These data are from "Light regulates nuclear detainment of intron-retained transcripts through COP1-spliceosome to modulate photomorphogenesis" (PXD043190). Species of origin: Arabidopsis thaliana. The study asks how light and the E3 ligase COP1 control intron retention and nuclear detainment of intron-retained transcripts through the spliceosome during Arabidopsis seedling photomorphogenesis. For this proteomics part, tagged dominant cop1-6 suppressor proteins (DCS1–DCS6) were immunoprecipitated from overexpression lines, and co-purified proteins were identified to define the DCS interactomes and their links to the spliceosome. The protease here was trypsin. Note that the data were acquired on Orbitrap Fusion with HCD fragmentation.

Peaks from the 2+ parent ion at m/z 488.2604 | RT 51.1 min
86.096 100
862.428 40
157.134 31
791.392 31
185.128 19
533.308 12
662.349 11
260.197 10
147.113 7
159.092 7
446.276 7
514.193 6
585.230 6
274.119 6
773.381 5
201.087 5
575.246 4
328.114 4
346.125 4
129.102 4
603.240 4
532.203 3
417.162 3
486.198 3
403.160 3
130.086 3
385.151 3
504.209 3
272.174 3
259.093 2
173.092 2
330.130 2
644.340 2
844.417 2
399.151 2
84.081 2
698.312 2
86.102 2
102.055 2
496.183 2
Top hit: IAEESWIK (prob. 99%)
Calculated monoisotopic mass: 974.5073 Da
Backbone bonds with an ion: 7 of 7
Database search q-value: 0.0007
Residues whose order the peaks leave open: none
Fragment assignments: imm K-NH3 at 84.081, imm L/I at 86.096, imm E at 102.055, y1-H2O+ at 129.102, y1-NH3+ at 130.086, y1+ at 147.113, a2+ at 157.134, imm W at 159.092, internal-AE-CO at 173.092, b2+ at 185.128, internal-AE at 201.087, internal-EE at 259.093, y2+ at 260.197, internal-SW at 274.119, internal-EES-H2O at 328.114, internal-AEE at 330.130, internal-EES at 346.125, internal-ESW-H2O at 385.151, internal-ESW at 403.160, internal-AEES at 417.162, y3+ at 446.276, internal-EESW at 532.203, y4+ at 533.308, y5-H2O+ at 644.340, y5+ at 662.349, b6-H2O+ at 698.312, y6-H2O+ at 773.381, y6+ at 791.392, y7-H2O+ at 844.417, y7+ at 862.428